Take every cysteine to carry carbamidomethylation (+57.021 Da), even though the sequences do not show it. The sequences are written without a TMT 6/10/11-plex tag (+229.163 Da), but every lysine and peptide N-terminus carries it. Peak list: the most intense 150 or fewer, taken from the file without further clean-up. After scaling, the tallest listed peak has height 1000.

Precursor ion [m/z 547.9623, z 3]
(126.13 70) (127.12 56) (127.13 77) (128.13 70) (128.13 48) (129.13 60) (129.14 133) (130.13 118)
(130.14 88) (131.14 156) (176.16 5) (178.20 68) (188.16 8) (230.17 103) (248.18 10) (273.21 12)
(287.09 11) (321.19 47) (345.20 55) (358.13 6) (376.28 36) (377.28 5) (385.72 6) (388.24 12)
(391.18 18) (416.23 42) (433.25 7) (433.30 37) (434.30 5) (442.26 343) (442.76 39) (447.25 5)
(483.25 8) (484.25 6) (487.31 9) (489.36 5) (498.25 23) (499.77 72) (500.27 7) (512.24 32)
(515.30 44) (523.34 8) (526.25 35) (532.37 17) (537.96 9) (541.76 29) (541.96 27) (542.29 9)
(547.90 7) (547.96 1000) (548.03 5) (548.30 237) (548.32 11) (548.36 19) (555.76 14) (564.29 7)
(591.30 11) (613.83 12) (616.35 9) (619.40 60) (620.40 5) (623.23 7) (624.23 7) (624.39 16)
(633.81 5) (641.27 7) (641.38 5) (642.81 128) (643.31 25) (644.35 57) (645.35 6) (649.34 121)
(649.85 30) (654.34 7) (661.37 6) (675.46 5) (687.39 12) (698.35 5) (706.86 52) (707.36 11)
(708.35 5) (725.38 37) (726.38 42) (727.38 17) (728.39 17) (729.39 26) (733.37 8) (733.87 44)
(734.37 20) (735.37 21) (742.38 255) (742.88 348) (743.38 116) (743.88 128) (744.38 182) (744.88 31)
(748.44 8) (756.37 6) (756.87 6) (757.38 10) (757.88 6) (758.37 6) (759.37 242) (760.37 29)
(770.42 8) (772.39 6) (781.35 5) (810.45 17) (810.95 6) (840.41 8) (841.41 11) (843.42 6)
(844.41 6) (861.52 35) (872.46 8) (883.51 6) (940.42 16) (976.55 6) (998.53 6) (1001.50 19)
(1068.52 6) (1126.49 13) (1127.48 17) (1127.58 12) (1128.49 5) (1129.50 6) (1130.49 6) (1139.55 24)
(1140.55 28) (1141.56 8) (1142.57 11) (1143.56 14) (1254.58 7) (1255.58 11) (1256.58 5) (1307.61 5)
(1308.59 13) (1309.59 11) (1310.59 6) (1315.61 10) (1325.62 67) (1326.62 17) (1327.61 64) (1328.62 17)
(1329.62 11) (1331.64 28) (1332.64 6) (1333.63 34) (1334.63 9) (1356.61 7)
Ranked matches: unknown
Neutral mass: 1640.865 Da

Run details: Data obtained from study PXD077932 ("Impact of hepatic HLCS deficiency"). The sample under study is from Mus musculus. Recorded for this sample: run type: fraction series; material: liver; genotype: Hlcs floxed; time: 24 h fasted; tmt mix: eGFP-injected control and iCre-injected Hlcs liver knockout; fraction: 22. The peptides result from digestion with trypsin. These are HCD spectra acquired on Orbitrap Fusion Lumos.